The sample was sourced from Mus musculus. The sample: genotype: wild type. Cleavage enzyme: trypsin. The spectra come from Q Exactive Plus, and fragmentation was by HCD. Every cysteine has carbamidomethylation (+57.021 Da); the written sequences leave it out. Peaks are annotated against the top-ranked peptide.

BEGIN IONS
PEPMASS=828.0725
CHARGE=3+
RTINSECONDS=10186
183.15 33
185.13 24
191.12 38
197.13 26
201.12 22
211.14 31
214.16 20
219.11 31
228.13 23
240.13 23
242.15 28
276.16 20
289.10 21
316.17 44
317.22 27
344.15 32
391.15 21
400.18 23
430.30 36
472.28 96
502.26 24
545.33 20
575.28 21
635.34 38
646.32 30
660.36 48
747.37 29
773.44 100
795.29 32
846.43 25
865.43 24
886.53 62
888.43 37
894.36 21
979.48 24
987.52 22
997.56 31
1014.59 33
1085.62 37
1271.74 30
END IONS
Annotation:
317.22 → y3
344.15 → b3
391.15 → int. TSSD
430.30 → y4
545.33 → y5
660.36 → y6
773.44 → y7
886.53 → y8
894.36 → b7
997.56 → y9-NH3
1014.59 → y9
1085.62 → y10
Potential peptides:
#1 DDLCQYVTSSDLAQILDDLGIK (confidence 0.99)
Molecular formula: C106H172N26O40S | Calculated monoisotopic mass: 2481.1945 Da | Error: +0.5 ppm | Matched intensity: 36% | Protein's organism: Mus musculus | Precursor neutral mass: 2481.196 Da
Another precursor seems to contribute: AFAGDIANQLATDAVQIFGGYGFNTEYPVEK, charge 4, m/z 827.40; its peaks: b2 219.11, y2 276.16, y4 472.28, b6 575.28, y5 635.34, b7 646.32, y7 865.43, y8 979.48